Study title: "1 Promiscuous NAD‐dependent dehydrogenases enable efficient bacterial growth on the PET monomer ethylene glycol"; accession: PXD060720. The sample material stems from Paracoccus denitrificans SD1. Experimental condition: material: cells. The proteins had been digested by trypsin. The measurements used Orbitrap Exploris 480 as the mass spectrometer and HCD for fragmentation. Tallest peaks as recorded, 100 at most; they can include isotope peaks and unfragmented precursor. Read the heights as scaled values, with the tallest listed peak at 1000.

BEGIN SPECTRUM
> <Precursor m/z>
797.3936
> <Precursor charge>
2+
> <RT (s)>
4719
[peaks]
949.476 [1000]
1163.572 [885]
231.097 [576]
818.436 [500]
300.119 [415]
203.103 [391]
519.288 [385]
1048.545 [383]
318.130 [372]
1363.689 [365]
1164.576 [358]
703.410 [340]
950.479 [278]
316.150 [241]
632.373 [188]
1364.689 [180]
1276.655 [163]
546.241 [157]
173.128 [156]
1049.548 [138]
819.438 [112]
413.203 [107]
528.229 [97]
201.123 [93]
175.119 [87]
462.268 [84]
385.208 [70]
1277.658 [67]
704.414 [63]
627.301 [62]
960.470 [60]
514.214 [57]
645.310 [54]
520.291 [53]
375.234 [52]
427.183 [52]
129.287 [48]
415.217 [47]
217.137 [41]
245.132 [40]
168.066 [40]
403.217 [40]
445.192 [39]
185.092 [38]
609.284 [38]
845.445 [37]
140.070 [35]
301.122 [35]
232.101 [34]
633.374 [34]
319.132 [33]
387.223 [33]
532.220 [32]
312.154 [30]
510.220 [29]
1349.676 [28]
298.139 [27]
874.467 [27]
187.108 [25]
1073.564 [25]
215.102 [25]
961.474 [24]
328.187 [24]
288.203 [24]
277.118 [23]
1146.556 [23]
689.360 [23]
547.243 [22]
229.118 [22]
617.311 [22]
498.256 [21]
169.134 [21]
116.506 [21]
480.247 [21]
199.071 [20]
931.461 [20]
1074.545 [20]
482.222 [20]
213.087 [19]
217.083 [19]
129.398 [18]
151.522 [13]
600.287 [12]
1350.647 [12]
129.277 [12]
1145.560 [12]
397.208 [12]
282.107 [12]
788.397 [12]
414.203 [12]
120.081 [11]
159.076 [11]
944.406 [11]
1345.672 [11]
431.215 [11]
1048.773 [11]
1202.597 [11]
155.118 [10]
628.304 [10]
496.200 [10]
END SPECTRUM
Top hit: TESIDVMDALGSSIR
Est. probability: 0.99
Modified residues: none
Monoisotopic mass: 1592.7716 Da
Error: +0.7 ppm
Explained intensity: 89%
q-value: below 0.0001
Source protein: NADH-quinone oxidoreductase chain 3 (nqo3, P29915)
Protein positions: 230-244
Taxon: Paracoccus denitrificans
Precursor neutral mass: 1592.773 Da
Residues whose order the peaks leave open: T1-E2
Assigned peaks: 173.128 (int. SI-28), 175.119 (y1), 187.108 (int. DV-28), 199.071 (int. ES-18), 201.123 (int. SI), 203.103 (a2), 213.087 (b2-18), 215.102 (int. DV), 217.083 (int. ES), 229.118 (int. ID), 231.097 (b2), 232.101 (b2 isotope), 288.203 (y2), 298.139 (int. SID-18), 300.119 (b3-18), 301.122 (b3-18 isotope), 316.150 (int. SID), 318.130 (b3), 319.132 (b3 isotope), 328.187 (int. IDV), 375.234 (y3), 403.217 (a4), 413.203 (b4-18), 414.203 (b4-18 isotope), 415.217 (int. SIDV), 431.215 (b4), 445.192 (int. ESID), 462.268 (y4), 519.288 (y5), 520.291 (y5 isotope), 528.229 (b5-18), 546.241 (b5), 547.243 (b5 isotope), 617.311 (a6), 627.301 (b6-18), 628.304 (b6-18 isotope), 632.373 (y6), 633.374 (y6 isotope), 645.310 (b6), 703.410 (y7), 704.414 (y7 isotope), 818.436 (y8), 819.438 (y8 isotope), 931.461 (y9-18), 944.406 (b9-18), 949.476 (y9), 950.479 (y9 isotope), 1048.545 (y10), 1049.548 (y10 isotope), 1145.560 (y11-18), 1146.556 (y11-17), 1163.572 (y11), 1164.576 (y11 isotope), 1276.655 (y12), 1277.658 (y12 isotope), 1345.672 (y13-18), 1363.689 (y13), 1364.689 (y13 isotope)